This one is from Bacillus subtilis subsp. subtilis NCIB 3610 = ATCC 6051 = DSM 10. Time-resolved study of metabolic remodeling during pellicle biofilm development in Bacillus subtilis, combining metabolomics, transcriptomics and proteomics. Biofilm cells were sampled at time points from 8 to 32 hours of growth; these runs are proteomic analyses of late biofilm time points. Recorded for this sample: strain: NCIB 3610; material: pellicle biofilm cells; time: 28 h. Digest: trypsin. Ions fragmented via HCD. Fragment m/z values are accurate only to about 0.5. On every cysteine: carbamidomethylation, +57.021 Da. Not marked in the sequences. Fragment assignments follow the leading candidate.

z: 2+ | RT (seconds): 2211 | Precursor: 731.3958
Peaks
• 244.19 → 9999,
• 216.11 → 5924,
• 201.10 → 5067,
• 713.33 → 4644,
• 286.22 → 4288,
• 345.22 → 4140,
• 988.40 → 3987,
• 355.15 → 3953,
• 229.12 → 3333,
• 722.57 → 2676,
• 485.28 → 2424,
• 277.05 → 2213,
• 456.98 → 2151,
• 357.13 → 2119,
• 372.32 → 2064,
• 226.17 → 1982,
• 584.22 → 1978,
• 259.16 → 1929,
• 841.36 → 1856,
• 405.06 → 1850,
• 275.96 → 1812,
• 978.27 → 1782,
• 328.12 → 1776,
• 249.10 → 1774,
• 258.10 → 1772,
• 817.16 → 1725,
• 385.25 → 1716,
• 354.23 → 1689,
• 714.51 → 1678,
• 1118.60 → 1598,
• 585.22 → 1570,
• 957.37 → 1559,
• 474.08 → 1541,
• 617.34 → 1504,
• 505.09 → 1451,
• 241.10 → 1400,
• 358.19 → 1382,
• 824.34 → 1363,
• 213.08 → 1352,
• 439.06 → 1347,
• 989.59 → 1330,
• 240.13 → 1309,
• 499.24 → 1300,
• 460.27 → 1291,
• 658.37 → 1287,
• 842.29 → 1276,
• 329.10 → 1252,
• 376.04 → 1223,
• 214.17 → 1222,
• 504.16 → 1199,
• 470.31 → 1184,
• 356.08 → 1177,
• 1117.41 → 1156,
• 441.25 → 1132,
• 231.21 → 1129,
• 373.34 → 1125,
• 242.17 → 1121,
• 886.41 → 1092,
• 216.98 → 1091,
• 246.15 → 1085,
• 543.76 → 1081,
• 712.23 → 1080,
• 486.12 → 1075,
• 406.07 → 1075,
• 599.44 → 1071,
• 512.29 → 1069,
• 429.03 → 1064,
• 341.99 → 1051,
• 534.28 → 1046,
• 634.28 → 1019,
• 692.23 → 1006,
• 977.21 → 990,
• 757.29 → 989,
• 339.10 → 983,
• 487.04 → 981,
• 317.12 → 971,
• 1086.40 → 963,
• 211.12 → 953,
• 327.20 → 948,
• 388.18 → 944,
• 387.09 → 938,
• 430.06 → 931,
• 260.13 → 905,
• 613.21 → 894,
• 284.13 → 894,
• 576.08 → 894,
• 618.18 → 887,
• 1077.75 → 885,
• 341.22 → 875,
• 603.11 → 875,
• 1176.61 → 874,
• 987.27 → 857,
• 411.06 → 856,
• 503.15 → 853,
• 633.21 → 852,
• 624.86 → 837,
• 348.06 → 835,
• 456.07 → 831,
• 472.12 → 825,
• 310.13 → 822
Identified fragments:
  246.15 y2
  345.22 y3
  460.27 y4
  658.37 y5
  757.29 y6
  886.41 y7
  957.37 y8
  229.12 b2
  376.04 b3
  505.09 b4
  576.08 b5
  1117.41 b9
  327.20 y3-18
  211.12 b2-18
  201.10 a2
  348.06 a3
  722.57 prec-18^2
Call: EVFEAEVK[Butyryl]DVVK 85%
PTMs: butyrylation on K8
Explained intensity: 18%
Bond coverage: 9 of 11
Source protein: Small ribosomal subunit protein bS1 homolog (ypfD, P38494)
Residues: 103-114
Organism: Bacillus subtilis